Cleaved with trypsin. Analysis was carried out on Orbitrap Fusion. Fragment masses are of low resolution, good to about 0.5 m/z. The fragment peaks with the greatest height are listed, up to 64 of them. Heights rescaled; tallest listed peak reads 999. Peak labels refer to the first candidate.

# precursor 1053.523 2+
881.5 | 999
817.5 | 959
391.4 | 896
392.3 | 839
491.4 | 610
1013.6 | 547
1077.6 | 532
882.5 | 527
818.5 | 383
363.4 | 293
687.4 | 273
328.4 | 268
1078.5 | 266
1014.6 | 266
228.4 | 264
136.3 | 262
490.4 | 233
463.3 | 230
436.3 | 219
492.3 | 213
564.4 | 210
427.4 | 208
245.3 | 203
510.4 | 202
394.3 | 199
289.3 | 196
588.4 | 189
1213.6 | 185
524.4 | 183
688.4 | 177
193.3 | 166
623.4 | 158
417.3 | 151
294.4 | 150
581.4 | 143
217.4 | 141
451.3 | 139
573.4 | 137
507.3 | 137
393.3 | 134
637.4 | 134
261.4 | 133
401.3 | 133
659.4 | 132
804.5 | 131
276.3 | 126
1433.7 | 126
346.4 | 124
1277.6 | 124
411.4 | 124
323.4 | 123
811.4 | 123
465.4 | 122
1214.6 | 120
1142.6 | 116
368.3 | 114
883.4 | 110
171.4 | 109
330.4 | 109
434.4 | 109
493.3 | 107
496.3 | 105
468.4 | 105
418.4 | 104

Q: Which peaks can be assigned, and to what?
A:
294.4	y2+ +FK
490.4	y4+ +VP
637.4	y5+ +M(ox)
881.5	y7+ +PF
1077.6	y9+ +PV
1277.6	y11+ +AE
171.4	b2+ +GL
228.4	b3+ +G
276.3	y2-H2O+
811.4	b8-H2O+
363.4	a4+
510.4	a5+
581.4	a6+
391.4	y3+ or b4+
136.3	Imm-Y
882.5	y7+ iso1
1078.5	y9+ iso1

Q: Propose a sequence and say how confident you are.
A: GLGYFAGYAEPVPFM(ox)VPFK
Confidence: 0.99

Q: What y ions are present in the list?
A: y2, y4, y5, y7, y9 and y11.